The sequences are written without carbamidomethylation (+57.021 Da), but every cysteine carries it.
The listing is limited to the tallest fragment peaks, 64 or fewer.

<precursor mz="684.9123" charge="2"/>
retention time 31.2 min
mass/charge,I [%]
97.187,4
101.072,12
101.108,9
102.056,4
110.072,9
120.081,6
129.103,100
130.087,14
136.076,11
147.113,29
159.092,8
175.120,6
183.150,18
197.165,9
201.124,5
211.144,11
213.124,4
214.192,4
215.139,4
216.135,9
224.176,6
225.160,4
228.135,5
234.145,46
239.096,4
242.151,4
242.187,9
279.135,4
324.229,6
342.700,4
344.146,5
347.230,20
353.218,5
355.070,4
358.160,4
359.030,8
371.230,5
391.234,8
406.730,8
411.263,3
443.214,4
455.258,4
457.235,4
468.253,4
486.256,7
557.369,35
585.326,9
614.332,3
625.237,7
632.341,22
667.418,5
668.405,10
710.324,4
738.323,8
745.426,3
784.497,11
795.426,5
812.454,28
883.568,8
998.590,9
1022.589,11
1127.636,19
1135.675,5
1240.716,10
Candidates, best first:
  KLEDVVQPIISK, 0.99
Modified residues: none
Error: +5.6 ppm
Intensity explained: 78%
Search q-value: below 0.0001
Source protein: ER protein gp78 (gp78, G8XSQ4)
Stretches of unproven order: none
Ion assignments: 147.113 is y1; 234.145 is y2; 347.230 is y3; 557.369 is y5; 784.497 is y7; 883.568 is y8; 998.590 is y9; 1127.636 is y10; 1240.716 is y11; 242.187 is b2; 371.230 is b3; 486.256 is b4; 585.326 is b5; 342.700 is b6²⁺; 812.454 is b7; 406.730 is b7²⁺; 455.258 is b8²⁺; 1022.589 is b9; 1135.675 is b10; 129.103 is y1-H2O; 130.087 is y1-NH3; 216.135 is y2-H2O; 667.418 is y6-H2O; 668.405 is y6-NH3; 224.176 is b2-H2O; 225.160 is b2-NH3; 353.218 is b3-H2O; 795.426 is b7-NH3; 101.108 is a1; 214.192 is a2; 183.150 is internal PI-CO; 201.124 is internal IS; 211.144 is internal PI; 228.135 is internal VQ; 324.229 is internal PII; 344.146 is internal EDV; 358.160 is internal LED; 411.263 is internal PIIS; 443.214 is internal EDVV; 101.072 is Q immonium; 102.056 is E immonium

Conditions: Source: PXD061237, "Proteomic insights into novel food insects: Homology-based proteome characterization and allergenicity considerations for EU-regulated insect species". Six edible insect species were profiled by nanoflow LC-MS/MS to build homology-based protein databases and detect allergens. The design compares species rather than treatments. The protein sample was treated with trypsin for digestion. The instrument in this experiment was Q Exactive HF.